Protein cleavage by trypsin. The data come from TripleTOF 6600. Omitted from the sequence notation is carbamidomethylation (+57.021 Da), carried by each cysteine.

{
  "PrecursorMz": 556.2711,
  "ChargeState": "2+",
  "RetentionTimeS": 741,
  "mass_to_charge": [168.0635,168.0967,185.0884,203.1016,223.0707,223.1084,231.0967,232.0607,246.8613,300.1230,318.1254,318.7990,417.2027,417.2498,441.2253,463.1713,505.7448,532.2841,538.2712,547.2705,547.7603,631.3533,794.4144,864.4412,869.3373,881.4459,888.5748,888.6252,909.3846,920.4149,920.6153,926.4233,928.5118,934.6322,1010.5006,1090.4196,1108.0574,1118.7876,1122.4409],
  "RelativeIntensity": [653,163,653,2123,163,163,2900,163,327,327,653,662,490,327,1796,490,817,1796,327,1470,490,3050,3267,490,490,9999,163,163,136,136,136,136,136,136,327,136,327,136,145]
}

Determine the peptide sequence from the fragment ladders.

In neutral form, the 2+ precursor at m/z 556.2711 has a mass of 1110.528 Da.

y series (read from the C-terminus; start 19.018, water plus a proton):
y(n) 417.2498: +398.2320 = an unresolved gap
y(n) 532.2841: +115.0343 = D
y(n) 631.3533: +99.0692 = V
y(n) 794.4144: +163.0611 = Y
y(n) 881.4459: +87.0315 = S
y(n) 1010.5006: +129.0547 = E
From the last y ion to the whole peptide (MH+): 101.03 = T

Beginning at a proton (1.007), read the b ions from the N-terminus:
b2 231.0967: +230.0894 = a gap (could be E + T, or M + V, in either order)
b3 318.1254: +87.0287 = S

Together the steps give TESYVD<gap 398.2320>, with each open stretch written as its mass.

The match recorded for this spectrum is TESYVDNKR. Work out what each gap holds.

- NKR: calculated 398.239, observed 398.2320
The peptide's calculated mass is 1110.531 Da.

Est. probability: 99%
Fragment annotation:
| m/z | ion |
|---|---|
| 881.4459 | y7 |
| 794.4144 | y6 |
| 631.3533 | y5 |
| 231.0967 | b2 |
| 203.1016 | a2 |
| 441.2253 | y7^2 |
| 532.2841 | y4 |
| 547.2705 | precursor-H2O^2 |
| 505.7448 | y8^2 |
| 318.1254 | b3 |
| 547.7603 | precursor-NH3^2 |
| 300.1230 | b3-H2O |
| 417.2498 | y3 |
| 1010.5006 | y8 |
| 920.4149 | b8-NH3 |